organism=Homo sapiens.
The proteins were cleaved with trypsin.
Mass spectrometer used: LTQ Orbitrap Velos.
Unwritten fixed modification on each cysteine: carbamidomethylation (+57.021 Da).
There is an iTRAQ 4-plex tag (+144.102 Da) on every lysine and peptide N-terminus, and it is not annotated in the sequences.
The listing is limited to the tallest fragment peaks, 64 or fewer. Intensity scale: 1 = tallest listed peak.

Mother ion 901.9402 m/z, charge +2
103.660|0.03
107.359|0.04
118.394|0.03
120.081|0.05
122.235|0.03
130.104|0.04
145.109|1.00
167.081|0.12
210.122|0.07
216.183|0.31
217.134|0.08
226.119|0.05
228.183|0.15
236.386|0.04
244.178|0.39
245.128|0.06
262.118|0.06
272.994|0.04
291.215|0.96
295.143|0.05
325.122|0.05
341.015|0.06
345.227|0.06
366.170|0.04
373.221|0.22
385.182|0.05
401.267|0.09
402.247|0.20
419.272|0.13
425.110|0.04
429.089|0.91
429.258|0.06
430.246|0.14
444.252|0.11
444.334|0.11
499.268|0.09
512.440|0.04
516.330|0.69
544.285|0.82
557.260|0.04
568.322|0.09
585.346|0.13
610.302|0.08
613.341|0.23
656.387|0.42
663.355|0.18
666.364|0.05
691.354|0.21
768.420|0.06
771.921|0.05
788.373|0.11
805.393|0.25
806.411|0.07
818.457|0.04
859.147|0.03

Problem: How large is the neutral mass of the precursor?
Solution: With 1.00728 as the proton mass, (m/z − 1.00728) × 2 = 1801.866 Da.

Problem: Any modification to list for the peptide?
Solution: Yes. To report: phosphorylation on S10.

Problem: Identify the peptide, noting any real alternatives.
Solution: VEGNFNPFAS[Phospho]PQK
Confidence: 99%

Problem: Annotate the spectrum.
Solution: [(291.215, "y1"), (419.272, "y2"), (516.330, "y3"), (244.178, "b1"), (373.221, "b2"), (430.246, "b3"), (544.285, "b4"), (691.354, "b5"), (805.393, "b6"), (401.267, "y2-H2O"), (585.346, "y4-H3PO4"), (656.387, "y5-H3PO4"), (788.373, "b6-NH3"), (216.183, "a1"), (345.227, "a2"), (402.247, "a3"), (663.355, "a5"), (217.134, "internal-PF-CO"), (226.119, "internal-PQ"), (245.128, "internal-PF"), (262.118, "internal-NF"), (120.081, "imm F"), (145.109, "intact tag")]

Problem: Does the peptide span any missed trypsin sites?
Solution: Zero.